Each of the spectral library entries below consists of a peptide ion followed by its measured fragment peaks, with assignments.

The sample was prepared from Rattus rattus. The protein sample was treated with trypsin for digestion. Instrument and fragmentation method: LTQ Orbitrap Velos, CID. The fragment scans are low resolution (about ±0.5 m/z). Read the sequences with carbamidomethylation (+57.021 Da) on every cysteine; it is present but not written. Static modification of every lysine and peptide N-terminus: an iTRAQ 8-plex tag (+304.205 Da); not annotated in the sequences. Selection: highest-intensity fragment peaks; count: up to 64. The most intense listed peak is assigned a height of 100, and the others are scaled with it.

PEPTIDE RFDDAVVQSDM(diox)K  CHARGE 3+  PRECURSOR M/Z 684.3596
235.3 4
267.0 7
313.4 4
325.1 8
341.1 65
355.1 22
362.3 16 b3(2+)
419.9 28 b4(2+)
429.1 100
432.5 4
455.1 13 b5(2+)
455.8 7
463.7 11
464.3 5
467.4 17
468.5 6
490.6 9
495.7 4
504.9 49 b6(2+)
550.4 12
551.6 5
554.3 35 b7(2+)
563.2 7
583.3 15
604.5 7
609.5 4
614.4 20 y2
618.5 35 b8(2+)
619.4 6
648.2 7
651.6 4
653.0 10 b9-H2O(2+)
656.5 4
657.4 12
719.3 18 b10(2+)
719.9 9
723.6 7 b3
729.4 15 y3
734.4 4
752.5 11
753.5 4
792.7 5
816.5 34 y4
817.6 9 y4 M+1
834.3 4
838.6 5 b4
863.5 6
866.1 12
908.3 6
909.3 23
910.7 8
926.6 6
927.5 11 y5-NH3
928.5 5 y5-NH3 M+1
944.6 8 y5
945.6 4 y5 M+1
979.7 5
1008.5 24 b6
1009.6 10 b6 M+1
1010.6 4
1043.7 5
1107.7 19 b7
1108.6 7 b7 M+1
1235.8 6 b8
Estimated confidence: fairly high, 90%

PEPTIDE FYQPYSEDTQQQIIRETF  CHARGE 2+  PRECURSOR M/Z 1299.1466
424.4 16 a1
452.3 25 b1
453.4 7 b1 M+1
472.3 6
517.2 5
530.4 9
552.2 7 y4
587.4 7 a2
615.3 15 b2
616.5 5 b2 M+1
617.5 5
632.3 5
715.5 6 a3
743.5 45 b3
744.5 12 b3 M+1
778.7 15 y6
800.5 9
975.4 6
1017.7 13 y8-NH3
1034.7 4 y8
1062.7 7 a6
1146.7 4
1191.6 5 a7
1201.7 5 b7-H2O
1219.6 20 b7
1263.8 46 y10
1264.8 34 y10 M+1
1265.8 26
1305.2 5
1333.8 12
1334.8 55 b8
1335.8 22 b8 M+1
1360.8 10 y11-H2O
1361.7 5
1378.7 17 y11
1379.9 8 y11 M+1
1435.8 5 b9
1492.7 9
1545.9 12 b10-H2O
1571.8 5
1595.0 15 y13
1595.9 5 y13 M+1
1672.9 8
1693.9 5
1700.1 6
1723.1 6
1757.9 6 y14
1758.8 8
1793.2 7
1801.0 9
1821.9 4
1837.0 5 y15-H2O
1838.1 13
1855.0 100 y15
1856.1 68 y15 M+1
1857.0 44
1857.9 8
1868.0 5
1934.2 6
1934.9 6
1965.0 6 y16-H2O
1966.0 25 y16-NH3
1967.1 28 y16-NH3 M+1
1983.1 5 y16
Estimated confidence: high, 99%